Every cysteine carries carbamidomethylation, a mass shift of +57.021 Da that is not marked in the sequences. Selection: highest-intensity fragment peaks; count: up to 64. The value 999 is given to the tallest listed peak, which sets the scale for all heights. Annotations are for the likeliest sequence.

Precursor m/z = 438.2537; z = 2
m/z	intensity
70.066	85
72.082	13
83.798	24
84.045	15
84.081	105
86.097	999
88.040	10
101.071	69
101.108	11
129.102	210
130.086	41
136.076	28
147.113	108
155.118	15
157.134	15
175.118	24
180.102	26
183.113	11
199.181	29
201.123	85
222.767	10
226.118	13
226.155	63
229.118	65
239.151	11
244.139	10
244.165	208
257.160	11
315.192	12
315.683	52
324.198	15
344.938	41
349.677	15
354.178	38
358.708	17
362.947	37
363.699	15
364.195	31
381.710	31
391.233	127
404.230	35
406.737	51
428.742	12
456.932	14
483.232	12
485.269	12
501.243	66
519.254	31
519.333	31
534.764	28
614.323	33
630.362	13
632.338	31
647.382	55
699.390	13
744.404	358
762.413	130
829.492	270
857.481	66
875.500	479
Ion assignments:
70.066  imm(P)
84.045  imm(Q-NH3)
84.081  imm(K-NH3)
86.097  imm(L/I)
101.071  imm(Q)
101.108  imm(K)
129.102  y1-H2O
130.086  y1-NH3
147.113  y1
201.123  a2
226.155  y2-H2O
229.118  b2
244.165  y2
257.160  int QK
315.683  y5-NH3(2+)
324.198  y5(2+)
381.710  y6(2+)
391.233  y3
404.230  int QKF
485.269  b4
519.254  int S(+27.99)QKF
519.333  y4
614.323  b5-H2O
630.362  y5-NH3
632.338  b5
647.382  y5
744.404  y6-H2O
762.413  y6
875.500  prec
Possible identities:
  LS(+27.99)QKFPK (confidence 0.90)
Chemical formula: C41H66N10O11
Calculated mass: 874.4913 Da
Cleavages seen: 6 of 6
From protein: Albumin (ALB, P02769)
Precursor neutral mass: 874.493 Da
Order not fixed by the main ion series: none

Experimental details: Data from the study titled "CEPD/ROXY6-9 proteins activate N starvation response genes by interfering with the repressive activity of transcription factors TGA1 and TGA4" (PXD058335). The sample derives from Arabidopsis thaliana. Proximity labeling (TurboID) was used to identify proteins near the glutaredoxin-like protein ROXY9/CEPD in Arabidopsis roots, to understand how CEPDs activate nitrogen starvation response genes through TGA1/TGA4 transcription factors. Roots from UBQ10:HA2-TurboID-ROXY9 lines (cepd quadruple mutant background) and a UBQ10:HA2-TurboID control line, grown under full-nutrition or full-to-low nitrogen transfer regimes, were biotin-labeled in 4 independent experiments. Sample conditions: strain: Col-0; material: root; treatment: biotin 150 µM, 1 h; extract: streptavidin pull-down of biotinylated proteins. The proteins were cleaved with trypsin. Data acquired on Q Exactive HF. Fragments with a clear isotope pattern were recalculated as singly charged ions.